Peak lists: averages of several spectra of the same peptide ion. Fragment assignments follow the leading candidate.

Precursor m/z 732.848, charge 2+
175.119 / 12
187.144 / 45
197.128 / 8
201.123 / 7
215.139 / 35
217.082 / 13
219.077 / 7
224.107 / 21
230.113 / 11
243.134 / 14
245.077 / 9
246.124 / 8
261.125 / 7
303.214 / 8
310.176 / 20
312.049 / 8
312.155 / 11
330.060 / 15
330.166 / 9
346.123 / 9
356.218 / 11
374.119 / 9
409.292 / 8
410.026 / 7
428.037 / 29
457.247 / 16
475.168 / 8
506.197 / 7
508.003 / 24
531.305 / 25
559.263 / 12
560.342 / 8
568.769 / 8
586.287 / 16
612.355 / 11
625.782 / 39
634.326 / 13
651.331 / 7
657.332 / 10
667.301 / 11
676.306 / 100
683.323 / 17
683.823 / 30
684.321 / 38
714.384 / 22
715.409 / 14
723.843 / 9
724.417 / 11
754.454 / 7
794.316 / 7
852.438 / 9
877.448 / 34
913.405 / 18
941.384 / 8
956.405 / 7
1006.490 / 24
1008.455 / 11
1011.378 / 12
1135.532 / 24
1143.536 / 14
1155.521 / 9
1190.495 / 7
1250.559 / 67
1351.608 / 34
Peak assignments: y10++ 676.306, y9 1250.559, a2 187.144, y9++ 625.782, b2 215.139, y6 877.448, y10 1351.608, y7 1006.490, y8 1135.532, y5 714.384, y2 310.176, y4 586.287, y3 457.247, TD internal 217.082, y8-H2O++ 559.263, y10-H2O++ 667.301, b8 1008.455, b3-H2O 312.155, DE internal 245.077, TDE internal 346.123, DEE internal 374.119, b3 330.166, p-H2O++ 723.843, b9 1155.521, TDEE internal 475.168, b2-H2O 197.128
Best candidate: ITDEEYKEFYK, probability 0.99
Elemental formula: C68H97N13O23
Share of listed intensity explained: 56%
Protein: Chaperone protein HtpG (htpG, P0A6Z3)
Location: 241-251
Taxon: Escherichia coli

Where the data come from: Derived from Escherichia coli. Fragmented using HCD.